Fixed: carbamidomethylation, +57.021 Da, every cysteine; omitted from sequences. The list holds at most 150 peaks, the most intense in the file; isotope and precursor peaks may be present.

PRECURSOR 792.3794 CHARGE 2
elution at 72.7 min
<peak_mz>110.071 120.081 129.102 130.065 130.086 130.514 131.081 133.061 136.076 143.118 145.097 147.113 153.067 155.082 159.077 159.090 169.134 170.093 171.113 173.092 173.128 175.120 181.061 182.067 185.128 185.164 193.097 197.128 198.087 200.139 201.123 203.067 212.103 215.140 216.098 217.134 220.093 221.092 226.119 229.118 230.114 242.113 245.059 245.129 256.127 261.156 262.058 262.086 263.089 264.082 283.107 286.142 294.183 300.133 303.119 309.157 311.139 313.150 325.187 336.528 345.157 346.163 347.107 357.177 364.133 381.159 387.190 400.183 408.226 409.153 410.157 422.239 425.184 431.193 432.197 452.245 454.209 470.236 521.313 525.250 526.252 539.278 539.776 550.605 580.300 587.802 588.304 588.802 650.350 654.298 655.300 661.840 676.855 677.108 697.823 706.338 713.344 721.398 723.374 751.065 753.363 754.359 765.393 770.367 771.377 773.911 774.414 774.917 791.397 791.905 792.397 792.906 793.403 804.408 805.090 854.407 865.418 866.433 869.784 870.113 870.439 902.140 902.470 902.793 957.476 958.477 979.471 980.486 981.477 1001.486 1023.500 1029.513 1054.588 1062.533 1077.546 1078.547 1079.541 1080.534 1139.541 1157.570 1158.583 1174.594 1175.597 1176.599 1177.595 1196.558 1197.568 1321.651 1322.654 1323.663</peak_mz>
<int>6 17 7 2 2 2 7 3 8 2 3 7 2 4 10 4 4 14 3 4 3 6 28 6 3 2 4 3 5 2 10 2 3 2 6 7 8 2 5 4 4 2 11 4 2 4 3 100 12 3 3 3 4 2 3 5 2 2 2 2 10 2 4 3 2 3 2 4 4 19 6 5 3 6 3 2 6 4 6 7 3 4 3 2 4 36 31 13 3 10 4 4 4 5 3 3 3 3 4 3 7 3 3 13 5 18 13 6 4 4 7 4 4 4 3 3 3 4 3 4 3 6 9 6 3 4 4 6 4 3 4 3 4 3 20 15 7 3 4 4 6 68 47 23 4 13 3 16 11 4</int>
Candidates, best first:
1. ATSQGGDLMSDLFNK - 90%
Modifications: none
Elemental formula: C66H106N18O25S
Calculated mass: 1582.7297 Da
Explained intensity: 10%
Bonds covered: 9 of 14
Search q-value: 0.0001
Observed mass: 1582.744 Da
Matched peaks:
- 147.113: y1+ +K
- 261.156: y2+ +N
- 408.226: y3+ +F
- 521.313: y4+ +L
- 723.374: y6+ +SD
- 854.407: y7+ +M
- 1139.541: y10+ +GDL
- 1196.558: y11+ +G
- 706.338: y13++ +SQ
- 173.092: b2+ +AT
- 129.102: y1-H2O+
- 130.086: y1-NH3+
- 654.298: y12-NH3++
- 697.823: y13-NH3++
- 155.082: b2-H2O+
- 242.113: b3-H2O+
- 145.097: a2+
- 120.081: Imm-F
- 1197.568: y11+ isotope
Further peaks fit a co-eluting peptide: NM(ox)FPPNLVEACFK/2 at m/z 791.87, with b2+ 262.086, y2+ 294.183, b3+ 409.153, y3+ 454.209, y4+ 525.250, y6+ 753.363, y8+ 980.486, y9+ 1077.546, y10+ 1174.594

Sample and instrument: The sample was taken from Mus musculus. The sample: material: brain tryptic digest; dose: 100 ng peptide injected. Protease: trypsin. Recorded with HCD fragmentation (instrument: Q Exactive).